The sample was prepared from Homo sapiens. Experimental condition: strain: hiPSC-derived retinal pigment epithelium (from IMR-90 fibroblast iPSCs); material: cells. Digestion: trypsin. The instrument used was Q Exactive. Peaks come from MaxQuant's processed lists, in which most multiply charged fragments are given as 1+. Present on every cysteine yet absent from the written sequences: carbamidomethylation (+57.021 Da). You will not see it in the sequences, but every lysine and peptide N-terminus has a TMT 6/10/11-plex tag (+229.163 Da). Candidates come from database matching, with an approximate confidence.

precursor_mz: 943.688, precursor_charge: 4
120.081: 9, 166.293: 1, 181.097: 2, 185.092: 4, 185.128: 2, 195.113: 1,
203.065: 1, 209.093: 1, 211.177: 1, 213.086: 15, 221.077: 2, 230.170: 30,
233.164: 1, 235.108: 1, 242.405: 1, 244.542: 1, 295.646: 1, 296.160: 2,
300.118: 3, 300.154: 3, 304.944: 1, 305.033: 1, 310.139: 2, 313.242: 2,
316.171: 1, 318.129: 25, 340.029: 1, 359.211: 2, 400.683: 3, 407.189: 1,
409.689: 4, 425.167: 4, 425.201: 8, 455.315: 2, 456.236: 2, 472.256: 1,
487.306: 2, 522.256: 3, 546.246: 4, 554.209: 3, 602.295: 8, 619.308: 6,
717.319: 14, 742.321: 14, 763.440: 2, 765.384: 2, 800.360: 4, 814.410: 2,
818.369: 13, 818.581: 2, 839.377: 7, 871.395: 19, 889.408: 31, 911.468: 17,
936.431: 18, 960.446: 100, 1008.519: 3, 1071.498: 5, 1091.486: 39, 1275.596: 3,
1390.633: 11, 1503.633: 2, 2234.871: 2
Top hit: EQDDTAAMLADFIDCPPDDEKPPPPTEPDS 90%
Modified residues: only the fixed ones
Chemical formula: C156[13C]8H249N35[15N]2O60S2
Bond coverage: 14 of 29
From protein: Proline-, glutamic acid- and leucine-rich protein 1 (PELP1, Q8IZL8)
Location: 1101-1130
Protein's organism: Homo sapiens
Observed mass: 3770.723 Da
Stretches of unproven order: Q2-D3, L9-A10, F12-K21, P24-E27, D29-S30
Assigned peaks: 960.45 b(7), 1091.49 b(8), 889.41 b(6), 230.17 intact tag, 318.13 y(3), 871.40 b(6)-H2O, 936.43 y(9), 911.47 int(PPDDEK), 213.09 int(PD), 717.32 b(4), 742.32 y(7), 818.37 b(5), 1390.63 b(11), 120.08 immonium F, 602.30 b(3), 425.20 int(PPTE), 839.38 y(8), 619.31 int(PPPPTE), 800.36 b(5)-H2O, 185.09 int(PD-CO), 425.17 int(PPDD), 300.15 int(LAD), 522.26 int(PPPTE), 1275.60 b(10), 300.12 y(3)-H2O, 554.21 int(PPDDE), 487.31 int(EK), 296.16 int(PPT), 359.21 b(1), 814.41 int(PDDEK), 185.13 int(LA), 455.32 int(KP), 310.14 int(PPD), 221.08 y(2), 316.17 int(AML), 203.07 y(2)-H2O, 195.11 int(PP)